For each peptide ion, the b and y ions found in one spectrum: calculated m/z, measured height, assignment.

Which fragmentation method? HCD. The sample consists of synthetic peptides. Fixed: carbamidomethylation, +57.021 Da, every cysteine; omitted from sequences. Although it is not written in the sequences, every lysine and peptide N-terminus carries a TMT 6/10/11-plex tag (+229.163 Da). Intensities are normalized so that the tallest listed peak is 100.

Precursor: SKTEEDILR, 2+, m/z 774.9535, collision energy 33
175.12[71] y1
401.29[100] y3
516.31[25] y4
574.81[59] b6(2+)
616.86[4] y8(2+)
631.36[31] b7(2+)
645.36[17] y5
687.90[29] b8(2+)
904.55[6] b4
1033.59[14] b5
1148.62[94] b6
1261.70[16] b7
1374.79[25] b8

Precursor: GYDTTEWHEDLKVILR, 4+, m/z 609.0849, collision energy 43
175.12[73] y1
287.19[15] b1
288.20[11] y2
401.29[9] y3
429.31[7] y5(2+)
450.26[33] b2
451.28[27] y9(3+)
485.85[58] y6(2+)
500.36[11] y4
543.37[42] y7(2+)
565.28[100] b3
607.89[82] y8(2+)
645.33[5] b12(3+)
666.33[35] b4
676.42[51] y9(2+)
678.35[2] b13(3+)
732.32[4] b10(2+)
767.38[27] b5
769.46[9] y10(2+)
833.98[4] y11(2+)
896.42[45] b6
970.70[4] y6
1082.50[7] b7
1085.72[4] y7
1214.77[4] y8

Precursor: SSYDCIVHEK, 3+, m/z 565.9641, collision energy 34
317.20[3] b1
321.69[95] y3(2+)
371.23[21] y4(2+)
376.28[53] y1
404.23[5] b2
427.77[2] y5(2+)
505.32[87] y2
507.78[17] y6(2+)
567.30[15] b3
596.29[14] b8(2+)
642.38[100] y3
646.83[2] y8(2+)
660.81[7] b9(2+)
682.32[44] b4
690.34[2] y9(2+)
741.45[27] y4
842.36[60] b5
854.53[2] y5
955.44[36] b6
1054.51[23] b7

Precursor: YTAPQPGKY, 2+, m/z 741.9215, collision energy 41
393.23[56] b1
494.28[63] b2
495.28[12] y7(2+)
539.34[9] y2
565.32[43] b3
596.36[11] y3
662.37[5] b4
693.41[100] y4
790.43[12] b5
821.47[2] y5
918.52[14] y6
944.50[1] b7
989.56[3] y7
1090.61[2] y8

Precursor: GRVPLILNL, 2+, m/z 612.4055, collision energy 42
132.10[9] y1
246.14[28] y2
287.19[2] b1
320.21[21] b4(2+)
359.23[2] y3
376.75[100] b5(2+)
433.29[95] b6(2+)
443.29[27] b2
489.84[43] b7(2+)
542.36[8] b3
546.86[24] b8(2+)
639.41[3] b4
752.50[35] b5
865.58[26] b6
978.67[4] b7
1092.71[2] b8

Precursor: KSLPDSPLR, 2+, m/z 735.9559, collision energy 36
175.12[19] y1
385.26[5] y3
472.29[100] y4
500.32[14] b5(2+)
543.83[5] b6(2+)
587.43[9] b1
592.36[3] b7(2+)
648.90[4] b8(2+)
674.46[7] b2
684.37[7] y6
787.54[11] b3
797.45[2] y7
884.48[7] y8
999.62[67] b5
1086.66[6] b6
1296.79[8] b8

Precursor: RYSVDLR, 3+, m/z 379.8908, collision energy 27
175.12[5] y1
193.64[2] b1(2+)
288.20[51] y2
318.69[1] b3(2+)
368.22[1] b4(2+)
403.23[7] y3
425.73[100] b5(2+)
482.28[3] b6(2+)
502.30[2] y4
589.33[1] y5